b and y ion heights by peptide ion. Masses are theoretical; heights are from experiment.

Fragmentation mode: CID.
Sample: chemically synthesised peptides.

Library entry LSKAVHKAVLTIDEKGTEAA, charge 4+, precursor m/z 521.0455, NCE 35
(664.7090, 1000)[b19+++] (499.3239, 392)[b5] (421.2712, 212)[b12+++] (631.4032, 196)[b12++] (459.6135, 156)[b13+++]
(574.8611, 119)[b11++] (820.3683, 97)[y8] (545.3260, 81)[b15+++] (598.0157, 74)[b17+++] (502.6277, 67)[b14+++]
(688.9166, 66)[b13++] (410.6878, 57)[y8++] (576.2988, 54)[y6] (753.4379, 35)[b14++] (467.7953, 33)[b9++]
(705.3414, 31)[y7] (636.3828, 30)[b6] (467.2298, 28)[y9++] (383.5765, 26)[b11+++] (161.0921, 23)[y2]
(448.2038, 22)[y5] (564.3332, 16)[b16+++] (584.9879, 14)[y17+++] (656.6968, 9)[y19+++] (400.2554, 9)[b4]
(201.1234, 8)[b2] (382.7425, 7)[b7++] (574.2957, 6)[y11++] (290.1347, 6)[y3] (817.4854, 6)[b15++]
(934.5833, 6)[b9] (418.2610, 6)[b8++] (524.3373, 5)[b10++] (353.1743, 4)[y7++] (896.5200, 4)[b17++]
(933.4524, 3)[y9] (391.1823, 2)[y4] (329.2183, 2)[b3] (723.3959, 2)[y14++] (279.1765, 2)[b8+++]
(764.4777, 2)[b7] (318.6950, 2)[b6++] (984.5416, 1)[y19++] (250.1656, 1)[b5++] (517.7537, 1)[y10++]
(312.1993, 1)[b9+++] (165.1128, 1)[b3++] (528.2860, 1)[y15+++] (255.4974, 1)[b7+++] (1034.5000, 1)[y10]

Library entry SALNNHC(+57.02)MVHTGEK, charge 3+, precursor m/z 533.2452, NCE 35
(720.3295, 1000)[y12++] (663.7875, 472)[y11++] (726.3113, 104)[b13++] (606.7661, 100)[y10++] (571.2834, 72)[y5]
(549.7446, 63)[y9++] (434.2245, 53)[y4] (514.2260, 41)[b9++] (755.8481, 38)[y13++] (500.2463, 36)[b5]
(670.3519, 35)[y6] (272.1605, 25)[b3] (582.7555, 23)[b10++] (159.0764, 21)[b2] (633.2794, 20)[b11++]
(661.7900, 19)[b12++] (637.3052, 19)[b6] (286.1454, 17)[y5++] (1027.4448, 15)[b9] (961.4230, 15)[y8]
(801.3923, 13)[y7] (928.3764, 11)[b8] (464.6918, 10)[b8++] (386.2034, 10)[b4] (333.1768, 10)[y3]
(399.1716, 7)[b7++] (335.6796, 5)[y6++] (276.1554, 5)[y2] (797.3359, 5)[b7] (401.1998, 4)[y7++]
(1098.4819, 4)[y9] (1164.5037, 2)[b10] (319.1562, 1)[b6++] (167.0921, 1)[y3++]

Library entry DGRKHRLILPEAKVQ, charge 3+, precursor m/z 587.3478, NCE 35
(757.9493, 1000)[b13++] (807.4835, 592)[b14++] (693.9019, 448)[b12++] (658.3833, 391)[b11++] (750.4118, 223)[b6]
(574.3195, 201)[y5] (716.4434, 170)[y12++] (545.3356, 140)[b9++] (671.3723, 112)[y6] (246.1448, 96)[y2]
(445.2769, 71)[y4] (652.3959, 69)[y11++] (488.7936, 56)[b8++] (784.4564, 49)[y7] (794.4939, 49)[y13++]
(457.2518, 36)[b4] (229.1295, 27)[b4++] (823.0046, 27)[y14++] (449.2738, 27)[y8++] (432.2516, 24)[b7++]
(329.1568, 24)[b3] (375.7095, 23)[b6++] (374.2398, 23)[y3] (336.1898, 21)[y6++] (593.8620, 19)[b10++]
(594.3107, 19)[b5] (1010.6245, 14)[y9] (897.5404, 11)[y8] (976.5799, 7)[b8] (863.4958, 5)[b7]
(1186.7168, 5)[b10] (223.1421, 5)[y4++] (1089.6639, 4)[b9] (173.0557, 3)[b2] (1166.7256, 1)[y10]
(1315.7593, 1)[b11] (1386.7964, 1)[b12]

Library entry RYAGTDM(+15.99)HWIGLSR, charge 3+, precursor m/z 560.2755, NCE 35
(664.3049, 1000)[b6] (545.3406, 994)[y5] (508.2607, 686)[y8++] (731.4199, 597)[y6] (432.2565, 583)[y4]
(474.7032, 423)[b8++] (709.3377, 316)[b12++] (811.3403, 313)[b7] (624.2849, 225)[b10++] (567.7429, 206)[b9++]
(434.7430, 202)[y7++] (652.7957, 188)[b11++] (948.3992, 147)[b8] (549.2780, 72)[b5] (868.4788, 58)[y7]
(262.1510, 45)[y2] (375.2350, 43)[y3] (680.3273, 32)[y12++] (448.2303, 29)[b4] (752.8537, 29)[b13++]
(761.8590, 29)[y13++] (616.2980, 27)[y10++] (391.2088, 21)[b3] (175.1190, 21)[y1] (366.2136, 13)[y6++]
(320.1717, 9)[b2] (406.1738, 9)[b7++] (565.7742, 9)[y9++] (275.1426, 8)[b5++] (332.6561, 6)[b6++]
(196.1080, 4)[b3++] (1015.5142, 3)[y8] (273.1739, 3)[y5++] (1231.5889, 1)[y10] (1304.5841, 1)[b11]

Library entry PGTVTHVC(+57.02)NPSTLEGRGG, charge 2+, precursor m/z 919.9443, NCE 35
(873.4424, 1000)[y9] (1147.5160, 493)[y11] (871.4180, 380)[y17++] (882.4283, 359)[b17++] (1246.5845, 317)[y12]
(742.8492, 315)[y14++] (852.4033, 309)[b8] (692.3253, 308)[y13++] (692.3726, 308)[b7] (987.4854, 245)[y10]
(1383.6434, 215)[y13] (588.3100, 211)[y6] (966.4462, 202)[b9] (747.3563, 197)[b14++] (593.3042, 174)[b6]
(1484.6910, 172)[y14] (842.9072, 157)[y16++] (574.2617, 141)[y11++] (1493.7053, 141)[b14] (689.3577, 137)[y7]
(437.2249, 114)[y9++] (532.2531, 112)[b10++] (776.3897, 110)[y8] (575.7691, 98)[b11++] (346.1833, 73)[y4]
(626.2930, 67)[b12++] (1251.5786, 62)[b12] (355.1976, 44)[b4] (475.2259, 39)[y5] (456.2453, 38)[b5]
(494.2463, 37)[y10++] (1364.6627, 36)[b13] (1550.7268, 21)[b15] (1063.4989, 15)[b10] (1150.5310, 9)[b11]